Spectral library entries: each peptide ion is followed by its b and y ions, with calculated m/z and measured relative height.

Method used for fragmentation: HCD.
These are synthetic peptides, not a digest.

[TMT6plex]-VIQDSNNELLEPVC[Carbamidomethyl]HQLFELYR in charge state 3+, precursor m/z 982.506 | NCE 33
175.119	18	y(1)
329.239	30	b(1)
338.182	5	y(2)
442.323	41	b(2)
451.266	20	y(3)
553.293	6	y(8)++
570.381	41	b(3)
580.309	11	y(4)
633.308	27	y(9)++
685.408	55	b(4)
727.377	23	y(5)
731.369	49	y(11)++
772.440	34	b(5)
840.461	32	y(6)
886.483	41	b(6)
968.520	43	y(7)
1000.526	23	b(7)
1105.579	37	y(8)
1129.569	90	b(8)
1242.653	40	b(9)
1265.609	32	y(9)
1355.737	16	b(10)
1364.678	12	y(10)
1461.731	100	y(11)
1484.779	18	b(11)
1590.773	24	y(12)
1703.857	13	y(13)

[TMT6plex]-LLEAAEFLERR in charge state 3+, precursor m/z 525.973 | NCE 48
166.114	43	y(2)++
175.119	100	y(1)
230.635	2	y(3)++
287.177	4	y(4)++
331.220	11	y(2)
343.254	75	b(1)
360.711	19	y(5)++
425.233	6	y(6)++
456.338	60	b(2)
460.263	5	y(3)
460.751	3	y(7)++
496.270	8	y(8)++
560.791	3	y(9)++
573.347	4	y(4)
585.381	92	b(3)
617.333	5	y(10)++
656.418	48	b(4)
701.401	1	b(10)++
720.415	3	y(5)
727.455	21	b(5)
849.458	2	y(6)
856.498	11	b(6)
920.495	1	y(7)
991.532	1	y(8)
1003.566	2	b(7)
1120.575	1	y(9)

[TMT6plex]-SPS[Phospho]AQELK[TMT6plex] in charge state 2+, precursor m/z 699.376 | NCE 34
317.202	100	b(1)
376.276	39	y(1)
414.255	4	b(2)
489.360	28	y(2)
541.278	2	y(7)++
581.253	1	b(3)
618.402	15	y(3)
746.461	9	y(4)
780.349	2	b(5)
817.498	19	y(5)
909.392	2	b(6)
1022.476	2	b(7)
1081.549	2	y(7)

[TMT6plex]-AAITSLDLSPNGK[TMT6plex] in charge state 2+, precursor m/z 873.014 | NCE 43
301.207	69	b(1)
372.244	100	b(2)
376.276	13	y(1)
433.297	20	y(2)
485.328	33	b(3)
547.340	5	y(3)
586.376	15	b(4)
644.393	37	y(4)
673.408	11	b(5)
731.425	12	y(5)
786.492	3	b(6)
844.509	6	y(6)
901.519	22	b(7)
959.536	3	y(7)
1014.603	3	b(8)
1101.635	2	b(9)
1159.652	1	y(9)

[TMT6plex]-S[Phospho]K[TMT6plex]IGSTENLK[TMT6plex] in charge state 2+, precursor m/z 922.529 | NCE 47
376.276	100	y(1)
397.169	5	b(1)
489.360	35	y(2)
603.403	31	y(3)
732.445	12	y(4)
833.493	6	y(5)
920.525	7	y(6)
977.547	14	y(7)
1090.631	5	y(8)